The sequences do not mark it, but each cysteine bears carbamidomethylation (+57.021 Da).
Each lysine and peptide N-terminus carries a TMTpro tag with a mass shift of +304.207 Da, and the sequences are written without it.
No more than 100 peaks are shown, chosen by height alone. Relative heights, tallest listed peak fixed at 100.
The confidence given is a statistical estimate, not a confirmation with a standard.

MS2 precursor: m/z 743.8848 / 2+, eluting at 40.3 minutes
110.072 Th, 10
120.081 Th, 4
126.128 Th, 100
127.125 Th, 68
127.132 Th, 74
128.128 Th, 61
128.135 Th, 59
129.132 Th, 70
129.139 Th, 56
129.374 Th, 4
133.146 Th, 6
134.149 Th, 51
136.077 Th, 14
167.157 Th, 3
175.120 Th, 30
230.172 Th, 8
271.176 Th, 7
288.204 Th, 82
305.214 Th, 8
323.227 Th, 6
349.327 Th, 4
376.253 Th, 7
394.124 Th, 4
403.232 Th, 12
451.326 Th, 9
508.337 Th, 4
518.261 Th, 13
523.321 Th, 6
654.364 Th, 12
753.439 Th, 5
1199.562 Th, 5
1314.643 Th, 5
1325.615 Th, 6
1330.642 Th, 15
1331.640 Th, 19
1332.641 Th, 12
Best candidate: AFMVTDDDIR [99%]
Formula: C58[13C]7H104N14[15N]2O21S; Mass error: +6.2 ppm; Backbone bonds with an ion: 8 of 9; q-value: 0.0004; Protein: Methyl-CpG-binding domain protein 3 (Mbd3, Q9Z2D8); Position in protein: 217-226; Observed mass: 1485.755 Da
Peak labels:
m/z 120.08: F immonium
m/z 126.13: tag reporter
m/z 127.13: tag reporter
m/z 127.13: tag reporter
m/z 128.13: tag reporter
m/z 128.14: tag reporter
m/z 129.13: tag reporter
m/z 129.14: tag reporter
m/z 133.15: tag reporter
m/z 134.15: tag reporter
m/z 175.12: y1
m/z 271.18: y2-NH3
m/z 288.20: y2
m/z 305.21: whole tag
m/z 376.25: b1
m/z 403.23: y3
m/z 518.26: y4
m/z 523.32: b2
m/z 654.36: b3
m/z 753.44: b4
m/z 1199.56: b8

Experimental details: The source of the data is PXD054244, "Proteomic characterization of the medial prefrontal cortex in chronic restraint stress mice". The biological source of the sample is Mus musculus. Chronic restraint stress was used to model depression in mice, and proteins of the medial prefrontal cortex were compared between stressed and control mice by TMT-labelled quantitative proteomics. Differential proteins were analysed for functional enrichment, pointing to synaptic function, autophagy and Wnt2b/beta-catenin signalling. The sample: material: medial prefrontal cortex. Digestion was done with trypsin. Data were collected on Orbitrap Fusion Lumos.